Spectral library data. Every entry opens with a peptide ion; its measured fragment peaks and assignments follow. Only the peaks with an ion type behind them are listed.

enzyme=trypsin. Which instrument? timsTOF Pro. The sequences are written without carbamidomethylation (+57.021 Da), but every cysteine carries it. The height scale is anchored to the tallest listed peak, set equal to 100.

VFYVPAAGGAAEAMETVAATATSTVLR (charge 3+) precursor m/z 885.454
990.56: 100% <y10>,
2146.07: 86% <y23>,
410.21: 69% <b3>,
848.48: 67% <y8>,
919.52: 65% <y9>,
747.43: 61% <y7>,
676.40: 40% <y6>,
509.28: 36% <b4>,
2128.06: 26% <y23-18>,
1547.72: 26% <b16-18>,
1646.78: 23% <b17-18>,
1133.56: 18% <b12>,
1204.61: 18% <b13>,
575.35: 17% <y5>,
972.54: 14% <y10-18>,
288.21: 10% <y2>,
748.40: 10% <b7>,
1089.63: 10% <y11>,
481.28: 9% <a4>,
488.31: 9% <y4>,
219.15: 8% <a2>,
1735.83: 7% <b18>,
1016.01: 7% <y22-18(2+)>,
247.14: 6% <b2>,
1190.67: 5% <y12>,
507.26: 5% <FYVP internal>,
1123.07: 5% <y24(2+)>,
805.43: 4% <b8>,
677.36: 4% <b6>,
729.43: 4% <y7-18>,
311.14: 4% <FY internal>
P(correct): 99%

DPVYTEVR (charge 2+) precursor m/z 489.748
667.34: 100% <y5>,
766.41: 45% <y6>,
504.28: 34% <y4>,
274.19: 9% <y2>,
257.16: 5% <y2-17>,
649.33: 5% <y5-18>,
386.20: 4% <y3-17>,
475.22: 3% <b4>,
231.10: 3% <TE internal>,
403.23: 3% <y3>,
590.28: 2% <PVYTE internal>,
461.24: 2% <PVYT internal>
P(correct): 99%